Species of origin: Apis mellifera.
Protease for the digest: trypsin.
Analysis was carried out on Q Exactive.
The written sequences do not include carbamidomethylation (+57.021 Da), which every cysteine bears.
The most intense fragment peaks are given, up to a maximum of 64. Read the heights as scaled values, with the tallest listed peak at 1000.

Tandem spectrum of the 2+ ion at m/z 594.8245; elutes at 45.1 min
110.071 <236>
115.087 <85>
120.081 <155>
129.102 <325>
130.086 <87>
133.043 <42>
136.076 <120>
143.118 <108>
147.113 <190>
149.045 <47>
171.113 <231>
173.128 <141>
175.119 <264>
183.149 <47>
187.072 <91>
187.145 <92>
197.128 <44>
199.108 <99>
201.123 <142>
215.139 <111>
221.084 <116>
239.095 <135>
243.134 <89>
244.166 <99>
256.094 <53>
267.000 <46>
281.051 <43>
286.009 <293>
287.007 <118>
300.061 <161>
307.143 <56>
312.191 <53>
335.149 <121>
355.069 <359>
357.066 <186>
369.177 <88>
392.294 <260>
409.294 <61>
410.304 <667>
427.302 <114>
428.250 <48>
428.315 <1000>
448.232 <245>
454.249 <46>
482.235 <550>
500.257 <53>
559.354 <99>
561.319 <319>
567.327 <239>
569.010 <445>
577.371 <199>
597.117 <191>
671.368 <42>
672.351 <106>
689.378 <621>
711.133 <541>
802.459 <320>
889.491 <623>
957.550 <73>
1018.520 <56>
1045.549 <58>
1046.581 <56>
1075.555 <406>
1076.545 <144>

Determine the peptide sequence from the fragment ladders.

For precursor m/z 594.8245 and charge 2+: neutral mass 1187.634 Da.

In the y series, reading runs from the C-terminus and begins at water plus a proton (19.018):
y1 175.119: +156.101 = R
y2 335.149: +160.030 = C(+57.02)
y3 448.232: +113.083 = L/I
y4 561.319: +113.087 = L/I
y5 689.378: +128.059 = Q
y6 802.459: +113.081 = L/I
y7 889.491: +87.032 = S
y? 1075.555: +186.064 = a gap, perhaps W, or A + D, or E + G
Final y -> MH+: 113.09 = L/I

Reading, N- to C-terminus: L{186.064}SLQLLCR (unresolved stretches are given as masses). L stands for leucine or isoleucine, which have the same mass.

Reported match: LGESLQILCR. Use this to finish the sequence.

186.064 = GE (calculated 186.064)
Calculated mass 1187.633 Da; observed 1187.634 Da.

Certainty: 0.99
Assignments: 175.12 is y1; 335.15 is y2; 448.23 is y3; 561.32 is y4; 689.38 is y5; 802.46 is y6; 889.49 is y7; 1075.56 is y9; 171.11 is b2; 672.35 is y5-NH3; 369.18 is b4-H2O; 143.12 is a2; 133.04 is imm(C(cam))